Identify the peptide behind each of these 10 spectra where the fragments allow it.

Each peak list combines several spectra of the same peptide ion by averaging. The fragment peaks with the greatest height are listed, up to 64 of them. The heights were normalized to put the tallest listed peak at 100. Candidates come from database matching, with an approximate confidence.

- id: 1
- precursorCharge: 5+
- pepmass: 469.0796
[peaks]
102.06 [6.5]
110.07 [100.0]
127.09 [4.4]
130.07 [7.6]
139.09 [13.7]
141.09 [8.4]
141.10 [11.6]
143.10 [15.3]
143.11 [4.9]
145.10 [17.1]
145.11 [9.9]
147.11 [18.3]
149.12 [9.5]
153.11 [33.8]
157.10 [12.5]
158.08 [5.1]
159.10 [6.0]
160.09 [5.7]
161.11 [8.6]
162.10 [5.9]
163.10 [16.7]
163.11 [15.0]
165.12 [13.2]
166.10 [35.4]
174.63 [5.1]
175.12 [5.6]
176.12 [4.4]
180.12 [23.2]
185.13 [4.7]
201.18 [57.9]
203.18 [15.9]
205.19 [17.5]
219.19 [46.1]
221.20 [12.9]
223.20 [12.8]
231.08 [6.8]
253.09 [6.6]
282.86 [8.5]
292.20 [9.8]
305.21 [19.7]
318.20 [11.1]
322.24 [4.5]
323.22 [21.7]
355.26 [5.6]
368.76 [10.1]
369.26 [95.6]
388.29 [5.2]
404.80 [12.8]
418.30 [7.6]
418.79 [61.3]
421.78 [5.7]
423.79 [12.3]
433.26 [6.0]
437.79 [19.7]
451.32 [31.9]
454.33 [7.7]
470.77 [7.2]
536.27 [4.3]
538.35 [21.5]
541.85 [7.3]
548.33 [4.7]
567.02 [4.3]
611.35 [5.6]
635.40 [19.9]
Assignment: (itraq8)-K(itraq8)HIALVAHDHC(cam)K(itraq8)
Match probability: 0.90
Calculated mass: 2340.3617 Da; Protein: Methylglyoxal synthase (mgsA, P0A731)
Fragment ions: y1 451.32; y2 611.35; y6++ 536.27; b1++ 369.26; b2++ 437.79; b2+++ 292.20; immonium H 110.07; tag ion 305.21

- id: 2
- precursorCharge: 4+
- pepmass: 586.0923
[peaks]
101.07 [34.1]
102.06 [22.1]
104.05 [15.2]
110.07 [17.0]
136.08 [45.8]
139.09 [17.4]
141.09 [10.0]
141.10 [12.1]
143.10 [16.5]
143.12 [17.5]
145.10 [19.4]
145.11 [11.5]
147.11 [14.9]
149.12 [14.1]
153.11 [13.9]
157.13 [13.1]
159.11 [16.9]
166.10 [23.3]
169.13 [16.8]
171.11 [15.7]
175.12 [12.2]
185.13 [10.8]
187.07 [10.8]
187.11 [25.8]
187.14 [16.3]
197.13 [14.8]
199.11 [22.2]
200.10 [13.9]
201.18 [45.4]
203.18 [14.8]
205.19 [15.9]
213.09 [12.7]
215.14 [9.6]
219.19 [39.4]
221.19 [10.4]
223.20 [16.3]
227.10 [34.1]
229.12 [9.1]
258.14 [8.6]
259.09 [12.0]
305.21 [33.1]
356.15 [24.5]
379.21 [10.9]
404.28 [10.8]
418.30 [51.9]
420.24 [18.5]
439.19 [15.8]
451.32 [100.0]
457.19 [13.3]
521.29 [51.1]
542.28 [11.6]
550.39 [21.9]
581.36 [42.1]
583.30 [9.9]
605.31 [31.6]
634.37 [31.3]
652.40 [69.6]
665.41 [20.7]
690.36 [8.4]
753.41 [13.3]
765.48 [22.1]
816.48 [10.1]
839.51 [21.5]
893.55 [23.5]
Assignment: (itraq8)-LYAIQPEETLTLDVK(itraq8)
Match probability: 0.99
Calculated mass: 2340.3402 Da; Protein: PEP-dependent dihydroxyacetone kinase, phosphoryl donor subunit DhaM (dhaM, P37349)
Fragment ions: y1 451.32; y2 550.39; y3 665.41; b1 418.30; b2 581.36; b3 652.40; b4 765.48; b5 893.55; internal PEE 356.15; internal PEET 457.19; immonium Q 101.07; immonium E 102.06; immonium Y 136.08; tag ion 305.21

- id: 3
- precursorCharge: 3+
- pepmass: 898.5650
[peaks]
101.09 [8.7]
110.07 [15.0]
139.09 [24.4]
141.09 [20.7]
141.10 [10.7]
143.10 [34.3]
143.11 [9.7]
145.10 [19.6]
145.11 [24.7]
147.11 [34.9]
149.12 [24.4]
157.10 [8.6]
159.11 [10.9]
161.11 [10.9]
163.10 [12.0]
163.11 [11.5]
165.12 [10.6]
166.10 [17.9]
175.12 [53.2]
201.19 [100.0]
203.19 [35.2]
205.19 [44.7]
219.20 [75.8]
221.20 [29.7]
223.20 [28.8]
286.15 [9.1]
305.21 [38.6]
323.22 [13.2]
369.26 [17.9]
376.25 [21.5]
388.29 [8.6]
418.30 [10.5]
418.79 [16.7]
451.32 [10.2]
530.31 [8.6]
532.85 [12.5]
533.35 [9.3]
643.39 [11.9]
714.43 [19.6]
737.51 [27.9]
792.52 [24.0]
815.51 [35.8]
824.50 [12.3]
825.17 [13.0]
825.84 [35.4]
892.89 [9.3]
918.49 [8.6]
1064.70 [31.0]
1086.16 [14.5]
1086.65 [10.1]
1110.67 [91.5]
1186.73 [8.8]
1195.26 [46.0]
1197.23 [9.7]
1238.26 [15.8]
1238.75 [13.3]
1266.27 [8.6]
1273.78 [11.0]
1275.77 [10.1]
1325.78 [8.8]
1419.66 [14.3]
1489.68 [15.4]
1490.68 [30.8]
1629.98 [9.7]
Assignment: (itraq8)-K(itraq8)VLDSK(itraq8)PSVLALNIQR
Match probability: 0.99
Calculated mass: 2692.6731 Da; Protein: Periplasmic serine endoprotease DegP (degP, P0C0V0)
Fragment ions: y1 175.12; y4 530.31; y5 643.39; y6 714.43; y10 1110.67; y12 1629.98; y12++ 815.51; b1 737.51; b1++ 369.26; b2++ 418.79; b4 1064.70; b4++ 532.85; b6++ 792.52; y2-NH3 286.15; precursor-NH3+++ 892.89; tag ion 305.21; b4++ isotope 533.35

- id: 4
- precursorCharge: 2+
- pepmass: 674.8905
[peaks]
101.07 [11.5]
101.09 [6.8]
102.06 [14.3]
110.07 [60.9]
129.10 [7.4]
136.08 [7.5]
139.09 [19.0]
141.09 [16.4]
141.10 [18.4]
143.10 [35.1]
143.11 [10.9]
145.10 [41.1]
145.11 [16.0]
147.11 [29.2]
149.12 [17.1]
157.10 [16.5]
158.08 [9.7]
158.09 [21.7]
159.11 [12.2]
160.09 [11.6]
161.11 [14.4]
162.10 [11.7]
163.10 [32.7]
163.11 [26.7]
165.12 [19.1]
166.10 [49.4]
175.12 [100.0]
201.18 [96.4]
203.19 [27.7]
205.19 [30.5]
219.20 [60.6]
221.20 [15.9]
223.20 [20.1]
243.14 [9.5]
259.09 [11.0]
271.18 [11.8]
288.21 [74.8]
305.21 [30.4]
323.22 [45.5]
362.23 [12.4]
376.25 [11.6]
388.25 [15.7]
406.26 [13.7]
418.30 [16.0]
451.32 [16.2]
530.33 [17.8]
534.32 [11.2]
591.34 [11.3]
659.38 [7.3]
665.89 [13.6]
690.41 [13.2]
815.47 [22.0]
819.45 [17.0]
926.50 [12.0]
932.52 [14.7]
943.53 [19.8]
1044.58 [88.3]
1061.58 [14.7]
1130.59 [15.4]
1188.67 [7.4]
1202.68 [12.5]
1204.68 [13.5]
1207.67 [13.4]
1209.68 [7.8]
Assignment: (itraq8)-TQGVELEIR
Match probability: 0.99
Calculated mass: 1347.7665 Da; Protein: Outer membrane lipoprotein SlyB (slyB, P0A905)
Fragment ions: y1 175.12; y2 288.21; y4 530.33; y5 659.38; y7 815.47; y8 943.53; b1 406.26; b2 534.32; b3 591.34; b4 690.41; b5 819.45; b7 1061.58; y1-NH3 158.09; y2-NH3 271.18; y8-NH3 926.50; b7-NH3 1044.58; precursor-H2O++ 665.89; immonium Q 101.07; immonium E 102.06; tag ion 305.21

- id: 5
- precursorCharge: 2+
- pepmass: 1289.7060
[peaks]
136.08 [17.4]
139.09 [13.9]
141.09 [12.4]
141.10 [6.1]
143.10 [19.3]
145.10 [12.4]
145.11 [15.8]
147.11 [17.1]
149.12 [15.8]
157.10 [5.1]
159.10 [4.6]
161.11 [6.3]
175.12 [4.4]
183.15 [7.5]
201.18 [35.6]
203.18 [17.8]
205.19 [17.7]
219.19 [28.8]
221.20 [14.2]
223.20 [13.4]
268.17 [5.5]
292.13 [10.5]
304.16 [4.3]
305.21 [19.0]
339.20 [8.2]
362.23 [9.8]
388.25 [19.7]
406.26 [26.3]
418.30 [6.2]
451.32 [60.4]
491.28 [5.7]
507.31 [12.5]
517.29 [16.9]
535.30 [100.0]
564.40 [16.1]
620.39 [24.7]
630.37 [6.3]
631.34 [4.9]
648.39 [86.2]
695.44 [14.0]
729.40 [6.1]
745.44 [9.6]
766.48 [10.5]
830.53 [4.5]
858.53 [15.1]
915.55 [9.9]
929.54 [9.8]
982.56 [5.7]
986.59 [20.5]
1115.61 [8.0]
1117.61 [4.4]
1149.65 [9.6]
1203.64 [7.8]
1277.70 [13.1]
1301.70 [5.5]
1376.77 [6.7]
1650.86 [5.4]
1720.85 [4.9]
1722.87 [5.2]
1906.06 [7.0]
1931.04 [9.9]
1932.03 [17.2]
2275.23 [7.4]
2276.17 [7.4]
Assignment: (itraq8)-TELPIGAYQVSGEYAMIK(itraq8)
Match probability: 0.99
Calculated mass: 2577.3974 Da; Protein: Delta-aminolevulinic acid dehydratase (hemB, P0ACB2)
Fragment ions: y1 451.32; y2 564.40; y3 695.44; y4 766.48; y5 929.54; y7 1115.61; y9 1301.70; y13 1720.85; y15 1931.04; b1 406.26; b2 535.30; b3 648.39; b4 745.44; b5 858.53; b6 915.55; b7 986.59; b8 1149.65; b9 1277.70; b10 1376.77; b2-H2O 517.29; b3-H2O 630.37; a2 507.31; a3 620.39; a5 830.53; internal PIG 268.17; internal YQ 292.13; internal PIGA 339.20; immonium Y 136.08; tag ion 305.21; y15 isotope 1932.03

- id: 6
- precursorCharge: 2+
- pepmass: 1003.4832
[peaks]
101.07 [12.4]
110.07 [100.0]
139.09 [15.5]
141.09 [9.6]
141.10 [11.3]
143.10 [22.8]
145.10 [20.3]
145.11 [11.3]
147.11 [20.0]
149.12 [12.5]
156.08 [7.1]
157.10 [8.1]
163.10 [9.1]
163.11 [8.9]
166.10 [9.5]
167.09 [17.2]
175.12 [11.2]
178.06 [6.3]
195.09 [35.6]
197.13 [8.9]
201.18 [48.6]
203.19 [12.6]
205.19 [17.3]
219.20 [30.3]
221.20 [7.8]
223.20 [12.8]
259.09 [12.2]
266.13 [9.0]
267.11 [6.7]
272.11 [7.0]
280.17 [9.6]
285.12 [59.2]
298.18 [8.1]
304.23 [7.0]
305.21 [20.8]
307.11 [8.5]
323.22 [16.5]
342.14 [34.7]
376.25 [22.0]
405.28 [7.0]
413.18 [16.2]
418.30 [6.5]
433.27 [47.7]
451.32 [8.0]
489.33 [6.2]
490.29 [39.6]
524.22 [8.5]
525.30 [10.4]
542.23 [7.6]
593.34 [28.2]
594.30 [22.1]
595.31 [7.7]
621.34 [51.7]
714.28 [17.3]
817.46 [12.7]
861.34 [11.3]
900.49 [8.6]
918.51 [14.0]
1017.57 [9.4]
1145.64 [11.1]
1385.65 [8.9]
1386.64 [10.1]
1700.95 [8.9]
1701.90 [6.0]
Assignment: (itraq8)-QGMPVTVQFGDEAGHE
Match probability: 0.99
Calculated mass: 2004.9518 Da; Protein: UPF0194 membrane protein YbhG (ybhG, P75777)
Fragment ions: y2 285.12; y3 342.14; y4 413.18; y5 542.23; y7 714.28; y8 861.34; y13 1385.65; b1 433.27; b2 490.29; b3 621.34; b5 817.46; b6 918.51; b7 1017.57; b8 1145.64; y2-H2O 267.11; y5-H2O 524.22; b6-H2O 900.49; a1 405.28; a3 593.34; internal GH-CO 167.09; internal GH 195.09; internal PV 197.13; internal AGH 266.13; internal PVT-H2O 280.17; internal PVT 298.18; immonium Q 101.07; immonium H 110.07; tag ion 305.21; y13 isotope 1386.64

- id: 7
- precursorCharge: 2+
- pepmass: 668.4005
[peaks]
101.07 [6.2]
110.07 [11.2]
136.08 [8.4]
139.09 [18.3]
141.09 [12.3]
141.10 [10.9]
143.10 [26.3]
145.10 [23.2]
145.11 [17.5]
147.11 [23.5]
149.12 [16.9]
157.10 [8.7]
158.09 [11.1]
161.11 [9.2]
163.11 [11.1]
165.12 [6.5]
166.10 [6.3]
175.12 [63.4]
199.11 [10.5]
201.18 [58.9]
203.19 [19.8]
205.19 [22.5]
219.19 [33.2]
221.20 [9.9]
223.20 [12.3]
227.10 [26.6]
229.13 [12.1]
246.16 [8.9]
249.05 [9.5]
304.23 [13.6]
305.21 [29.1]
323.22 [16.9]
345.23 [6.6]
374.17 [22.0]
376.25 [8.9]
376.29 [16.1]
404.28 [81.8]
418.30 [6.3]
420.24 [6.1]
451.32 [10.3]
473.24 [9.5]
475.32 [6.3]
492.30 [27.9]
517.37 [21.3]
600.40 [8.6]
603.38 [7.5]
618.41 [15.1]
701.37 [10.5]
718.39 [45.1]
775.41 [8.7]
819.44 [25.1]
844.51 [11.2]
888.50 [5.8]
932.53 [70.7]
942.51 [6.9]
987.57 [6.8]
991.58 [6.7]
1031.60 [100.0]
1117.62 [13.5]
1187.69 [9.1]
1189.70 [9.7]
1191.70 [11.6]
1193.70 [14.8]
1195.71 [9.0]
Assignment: (itraq8)-VLTPEFVAR
Match probability: 0.99
Calculated mass: 1334.7865 Da; Protein: Formyltetrahydrofolate deformylase (purU, P37051)
Fragment ions: y1 175.12; y2 246.16; y3 345.23; y4 492.30; y6 718.39; y7 819.44; y8 932.53; b1 404.28; b2 517.37; b3 618.41; b5 844.51; b6 991.58; y1-NH3 158.09; y2-NH3 229.13; y6-NH3 701.37; b3-H2O 600.40; a1 376.29; internal PEF 374.17; internal PEFV 473.24; tag ion 305.21

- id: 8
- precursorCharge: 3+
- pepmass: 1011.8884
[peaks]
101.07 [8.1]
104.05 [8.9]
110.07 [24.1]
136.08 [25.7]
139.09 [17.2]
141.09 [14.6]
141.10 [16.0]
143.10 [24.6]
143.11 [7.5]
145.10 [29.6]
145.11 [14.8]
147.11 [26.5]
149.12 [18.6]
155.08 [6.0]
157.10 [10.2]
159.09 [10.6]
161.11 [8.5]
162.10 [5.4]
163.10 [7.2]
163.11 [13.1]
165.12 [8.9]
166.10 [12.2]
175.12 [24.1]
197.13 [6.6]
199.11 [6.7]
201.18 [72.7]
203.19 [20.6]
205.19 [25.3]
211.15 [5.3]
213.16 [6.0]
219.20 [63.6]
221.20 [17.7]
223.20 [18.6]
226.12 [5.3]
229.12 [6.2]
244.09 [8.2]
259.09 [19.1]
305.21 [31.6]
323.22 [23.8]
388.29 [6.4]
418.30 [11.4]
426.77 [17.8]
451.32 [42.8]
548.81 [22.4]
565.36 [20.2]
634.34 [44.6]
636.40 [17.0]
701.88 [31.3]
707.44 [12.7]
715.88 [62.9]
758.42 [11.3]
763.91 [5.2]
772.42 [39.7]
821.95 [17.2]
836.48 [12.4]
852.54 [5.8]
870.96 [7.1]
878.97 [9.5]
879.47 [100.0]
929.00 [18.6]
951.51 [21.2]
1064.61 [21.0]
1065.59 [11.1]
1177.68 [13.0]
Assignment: (itraq8)-K(itraq8)DEDGNYLVDVILDEAANK(itraq8)
Match probability: 0.99
Calculated mass: 3032.6434 Da; Protein: 6-phosphogluconate dehydrogenase, decarboxylating (gnd, P00350)
Fragment ions: y1 451.32; y2 565.36; y3 636.40; y4 707.44; y5 836.48; y6 951.51; y8 1177.68; b2 852.54; b2++ 426.77; b4++ 548.81; b6++ 634.34; b7++ 715.88; b8++ 772.42; b9++ 821.95; b10++ 879.47; b11++ 929.00; b8-NH3++ 763.91; b10-NH3++ 870.96; internal LV 213.16; internal LD 229.12; immonium Y 136.08; tag ion 305.21

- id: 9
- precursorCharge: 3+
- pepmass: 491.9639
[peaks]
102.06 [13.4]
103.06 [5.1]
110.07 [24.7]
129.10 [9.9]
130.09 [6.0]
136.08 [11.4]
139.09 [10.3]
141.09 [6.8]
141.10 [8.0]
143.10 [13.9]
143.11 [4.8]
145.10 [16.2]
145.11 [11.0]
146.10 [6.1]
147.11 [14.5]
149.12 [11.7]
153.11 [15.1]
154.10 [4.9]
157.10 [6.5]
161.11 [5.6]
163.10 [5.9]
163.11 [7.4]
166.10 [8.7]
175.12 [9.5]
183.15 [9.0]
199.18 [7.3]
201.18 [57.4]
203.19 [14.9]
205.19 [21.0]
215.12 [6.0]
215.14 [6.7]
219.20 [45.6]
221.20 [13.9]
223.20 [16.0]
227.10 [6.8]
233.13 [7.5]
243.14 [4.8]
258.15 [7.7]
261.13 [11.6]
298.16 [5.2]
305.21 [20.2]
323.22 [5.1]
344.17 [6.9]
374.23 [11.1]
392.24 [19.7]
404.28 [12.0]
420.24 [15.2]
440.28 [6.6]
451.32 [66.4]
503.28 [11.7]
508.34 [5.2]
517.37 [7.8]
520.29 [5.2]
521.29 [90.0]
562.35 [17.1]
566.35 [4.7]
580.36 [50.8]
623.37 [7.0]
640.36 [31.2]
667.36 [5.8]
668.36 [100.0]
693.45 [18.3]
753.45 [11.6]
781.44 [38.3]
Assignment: (itraq8)-SEFLIEK(itraq8)
Match probability: 0.99
Calculated mass: 1472.8700 Da; Protein: Acetyl-coenzyme A carboxylase carboxyl transferase subunit beta (accD, P0A9Q5)
Fragment ions: y1 451.32; y2 580.36; y3 693.45; b1 392.24; b2 521.29; b3 668.36; b4 781.44; y2-H2O 562.35; b2-H2O 503.28; a3 640.36; a4 753.45; internal IE-CO 215.14; internal IE 243.14; immonium E 102.06; tag ion 305.21

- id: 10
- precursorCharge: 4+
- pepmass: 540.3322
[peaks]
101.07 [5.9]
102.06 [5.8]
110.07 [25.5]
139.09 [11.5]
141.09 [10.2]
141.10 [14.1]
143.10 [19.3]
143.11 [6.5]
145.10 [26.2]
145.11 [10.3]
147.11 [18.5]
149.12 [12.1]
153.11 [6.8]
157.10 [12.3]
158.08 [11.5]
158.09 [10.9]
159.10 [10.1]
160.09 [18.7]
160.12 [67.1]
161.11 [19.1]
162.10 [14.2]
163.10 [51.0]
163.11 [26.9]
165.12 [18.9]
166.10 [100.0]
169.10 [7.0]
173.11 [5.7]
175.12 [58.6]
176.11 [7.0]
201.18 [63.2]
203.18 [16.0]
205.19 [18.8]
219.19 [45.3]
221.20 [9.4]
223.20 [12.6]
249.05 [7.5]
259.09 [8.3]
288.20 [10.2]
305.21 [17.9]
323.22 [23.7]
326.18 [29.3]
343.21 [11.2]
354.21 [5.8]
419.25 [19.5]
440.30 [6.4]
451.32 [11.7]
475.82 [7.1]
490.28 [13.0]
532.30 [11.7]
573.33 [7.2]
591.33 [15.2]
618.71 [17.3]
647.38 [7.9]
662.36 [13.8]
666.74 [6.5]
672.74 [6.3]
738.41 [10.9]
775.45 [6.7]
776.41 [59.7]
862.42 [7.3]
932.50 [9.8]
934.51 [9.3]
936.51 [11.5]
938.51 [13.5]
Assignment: (itraq8)-SK(itraq8)AEQALK(itraq8)QSR
Match probability: 0.60
Other candidates: other (prob. 0.40)
Fragment ions: y1 175.12; y1-NH3 158.09; immonium Q 101.07; immonium E 102.06; tag ion 305.21

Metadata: This one is from Escherichia coli. Precursors were fragmented using HCD.